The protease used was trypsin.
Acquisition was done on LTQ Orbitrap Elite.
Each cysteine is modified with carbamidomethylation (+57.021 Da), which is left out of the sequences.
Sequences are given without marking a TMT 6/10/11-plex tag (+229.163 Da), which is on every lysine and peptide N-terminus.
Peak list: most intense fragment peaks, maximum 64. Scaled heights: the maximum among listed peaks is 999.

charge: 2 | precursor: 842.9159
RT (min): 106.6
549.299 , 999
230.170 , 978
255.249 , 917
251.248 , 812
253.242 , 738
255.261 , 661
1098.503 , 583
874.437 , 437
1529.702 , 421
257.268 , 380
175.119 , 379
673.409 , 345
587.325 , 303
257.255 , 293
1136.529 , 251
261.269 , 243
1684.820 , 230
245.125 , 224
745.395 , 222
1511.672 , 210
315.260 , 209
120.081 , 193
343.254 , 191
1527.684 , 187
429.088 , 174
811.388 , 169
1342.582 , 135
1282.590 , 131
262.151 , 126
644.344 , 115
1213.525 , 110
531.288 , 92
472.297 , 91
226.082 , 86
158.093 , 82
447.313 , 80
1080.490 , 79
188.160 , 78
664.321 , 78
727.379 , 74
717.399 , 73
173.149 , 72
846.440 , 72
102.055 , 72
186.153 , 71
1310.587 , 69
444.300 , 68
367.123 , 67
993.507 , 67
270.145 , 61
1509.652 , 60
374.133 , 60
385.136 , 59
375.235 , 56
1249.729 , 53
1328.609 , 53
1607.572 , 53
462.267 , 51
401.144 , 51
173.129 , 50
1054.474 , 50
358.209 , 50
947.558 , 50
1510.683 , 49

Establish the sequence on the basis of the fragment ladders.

Precursor (2+) at m/z 842.9159: neutral mass 1683.817 Da.

y series | from C-terminus | start H2O + H+ (19.018):
y1 175.119: +156.101 = R
y2 262.151: +87.032 = S
y3 375.235: +113.084 = L/I
y4 462.267: +87.032 = S
y5 549.299: +87.032 = S
y6 664.321: +115.022 = D
y7 811.388: +147.067 = F
y(n) 1098.503: +287.115 = possibly T + W (order not shown)
y(n) 1213.525: +115.022 = D
y(n) 1342.582: +129.057 = E
From the final y ion to the full peptide (MH+): 342.24 = L/I with the terminal +229.16

Stepping through the b ions from the N-terminus, beginning from a proton (1.007):
b1 343.254: +342.247 = L/I with the terminal +229.16
b2 472.297: +129.043 = E
b3 587.325: +115.028 = D
b4 644.344: +57.019 = G
b5 745.395: +101.051 = T
b6 874.437: +129.042 = E
b8 1136.529: +262.092 = possibly D + F, or M + M (order not shown)
b10 1310.587: +174.058 = a mass that would fit S + S
Delta mass, final b ion to full peptide (MH+ minus water): 356.23 = a gap, not read here

Sequence matched: LEDGTEFDSSISR (theoretical mass 1683.815 Da). The masses do not tell L from I, so that choice is not read from the ladders.

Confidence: 99%
Identified fragments: 102.055 [immonium E]; 120.081 [immonium F]; 158.093 [y1-NH3]; 175.119 [y1]; 230.170 [cleaved tag]; 245.125 [y2-NH3]; 262.151 [y2]; 315.260 [a1]; 343.254 [b1]; 358.209 [y3-NH3]; 375.235 [y3]; 444.300 [a2]; 462.267 [y4]; 472.297 [b2]; 531.288 [y5-H2O]; 549.299 [y5]; 587.325 [b3]; 644.344 [b4]; 664.321 [y6]; 717.399 [a5]; 727.379 [b5-H2O]; 745.395 [b5]; 811.388 [y7]; 846.440 [a6]; 874.437 [b6]; 1080.490 [y10-H2O]; 1098.503 [y10]; 1136.529 [b8]; 1213.525 [y11]; 1310.587 [b10]; 1342.582 [y12]; 1684.820 [parent]